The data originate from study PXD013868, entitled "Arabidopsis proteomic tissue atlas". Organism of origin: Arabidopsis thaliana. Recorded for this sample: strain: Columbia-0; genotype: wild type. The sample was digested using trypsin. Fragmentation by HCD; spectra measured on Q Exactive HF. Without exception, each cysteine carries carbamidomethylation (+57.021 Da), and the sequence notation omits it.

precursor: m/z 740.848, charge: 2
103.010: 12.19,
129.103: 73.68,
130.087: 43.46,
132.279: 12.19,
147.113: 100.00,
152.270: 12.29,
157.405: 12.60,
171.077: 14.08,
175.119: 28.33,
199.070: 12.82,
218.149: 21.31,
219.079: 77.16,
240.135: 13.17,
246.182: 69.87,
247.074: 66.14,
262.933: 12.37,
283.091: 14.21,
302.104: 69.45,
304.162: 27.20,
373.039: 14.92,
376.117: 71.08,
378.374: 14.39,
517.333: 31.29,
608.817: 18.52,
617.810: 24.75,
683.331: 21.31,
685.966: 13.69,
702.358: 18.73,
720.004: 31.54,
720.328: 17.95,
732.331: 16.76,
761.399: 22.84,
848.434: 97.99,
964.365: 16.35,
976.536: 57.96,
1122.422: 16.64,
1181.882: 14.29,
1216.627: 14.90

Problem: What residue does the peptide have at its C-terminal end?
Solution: Lysine (K).

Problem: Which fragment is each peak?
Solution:
147.113 → y1 +K
246.182 → y2 +V
517.333 → y5 +ASL
761.399 → y7 +ED
848.434 → y8 +S
976.536 → y9 +K
617.810 → y11²⁺ +EE
683.331 → y12²⁺ +M
247.074 → b2 +DM
376.117 → b3 +E
964.365 → b8
1122.422 → b10 +AS
129.103 → y1-H2O
130.087 → y1-NH3
219.079 → a2
732.331 → prec-NH3²⁺

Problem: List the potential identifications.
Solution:
1) DMEEKSEDASLVK	very strong, 99%

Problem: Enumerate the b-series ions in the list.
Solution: b2, b3, b8 and b10.

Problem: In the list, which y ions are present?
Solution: y1, y2, y5, y7, y8, y9, y11 and y12.